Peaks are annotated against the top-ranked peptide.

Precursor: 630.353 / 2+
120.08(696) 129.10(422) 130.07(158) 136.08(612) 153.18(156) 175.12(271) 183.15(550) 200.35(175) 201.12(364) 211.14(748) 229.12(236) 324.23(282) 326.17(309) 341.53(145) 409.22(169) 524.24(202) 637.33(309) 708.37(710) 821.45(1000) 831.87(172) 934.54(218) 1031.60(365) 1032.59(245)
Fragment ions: 175.12 = y1 +R | 409.22 = y3 +SF | 524.24 = y4 +D | 637.33 = y5 +I | 708.37 = y6 +A | 821.45 = y7 +I | 934.54 = y8 +L | 1031.60 = y9 +P | 229.12 = b2 +DL | 326.17 = b3 +P | 201.12 = a2 | 183.15 = int. LP-CO | 211.14 = int. LP | 324.23 = int. LPL | 120.08 = immonium F
Call: DLPLIAIDSFR (99%)
Chemical formula: C58H94N14O17
Monoisotopic mass: 1258.6921 Da
Matched intensity: 76%
Neutral mass: 1258.691 Da
Order not fixed by the main ion series: D1-L2, S9-F10

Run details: Peptides were generated by digestion with trypsin. The instrument was Q Exactive HF.